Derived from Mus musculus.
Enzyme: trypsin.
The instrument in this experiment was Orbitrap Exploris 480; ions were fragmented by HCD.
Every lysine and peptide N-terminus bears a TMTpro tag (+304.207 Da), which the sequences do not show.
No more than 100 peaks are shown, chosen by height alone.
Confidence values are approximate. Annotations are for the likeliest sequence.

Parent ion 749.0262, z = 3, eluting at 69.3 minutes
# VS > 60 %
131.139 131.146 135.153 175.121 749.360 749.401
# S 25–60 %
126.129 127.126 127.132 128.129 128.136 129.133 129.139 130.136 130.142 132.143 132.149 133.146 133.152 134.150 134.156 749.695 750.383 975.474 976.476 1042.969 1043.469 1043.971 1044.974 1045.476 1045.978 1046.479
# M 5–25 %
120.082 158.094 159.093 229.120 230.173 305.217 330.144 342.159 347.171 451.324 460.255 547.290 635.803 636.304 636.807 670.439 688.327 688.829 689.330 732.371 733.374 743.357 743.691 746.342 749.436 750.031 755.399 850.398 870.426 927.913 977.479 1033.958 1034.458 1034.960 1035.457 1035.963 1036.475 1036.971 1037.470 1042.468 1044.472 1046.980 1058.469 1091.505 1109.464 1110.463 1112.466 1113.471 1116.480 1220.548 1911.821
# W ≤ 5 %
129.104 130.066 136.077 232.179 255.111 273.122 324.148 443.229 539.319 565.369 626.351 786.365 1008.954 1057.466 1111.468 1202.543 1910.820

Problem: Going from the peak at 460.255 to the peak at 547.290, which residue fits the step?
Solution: The distance between the peaks is 87.035, which fits the residue mass of serine (S), 87.032.

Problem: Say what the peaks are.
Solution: 175.121 -> y1, 347.171 -> y3, 460.255 -> y4, 547.290 -> y5, 732.371 -> y7, 975.474 -> y9, 688.327 -> y12(2+), 539.319 -> b2, 626.351 -> b3, 755.399 -> b4, 870.426 -> b5, 635.803 -> b8(2+), 158.094 -> y1-17, 273.122 -> y2-17, 330.144 -> y3-17, 443.229 -> y4-17, 743.357 -> prec-17(3+), 120.082 -> immonium F, 159.093 -> immonium W, 305.217 -> whole tag, 126.129 -> reporter ion, 127.126 -> reporter ion, 127.132 -> reporter ion, 128.129 -> reporter ion, 128.136 -> reporter ion, 129.133 -> reporter ion, 129.139 -> reporter ion, 130.136 -> reporter ion, 130.142 -> reporter ion, 131.139 -> reporter ion, 131.146 -> reporter ion, 132.143 -> reporter ion, 132.149 -> reporter ion, 133.146 -> reporter ion, 133.152 -> reporter ion, 134.150 -> reporter ion, 134.156 -> reporter ion, 135.153 -> reporter ion, 688.829 -> y12(2+) M+1, 689.330 -> y12(2+) M+2, 733.374 -> y7 M+1, 743.691 -> prec-17(3+) M+1, 976.476 -> y9 M+1, 977.479 -> y9 M+2

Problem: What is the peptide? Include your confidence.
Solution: {"SFSEDREDGWGQSLGDR": "99%"}

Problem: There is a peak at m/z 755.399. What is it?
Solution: What appears at m/z 755.399 is b4, namely the first 4 residues (SFSE), charge 1+.

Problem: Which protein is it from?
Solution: Microtubule-associated serine/threonine-protein kinase 3 (Mast3, Q3U214), residues 748 to 764.

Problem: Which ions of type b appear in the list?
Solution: b2, b3, b4, b5 and b8.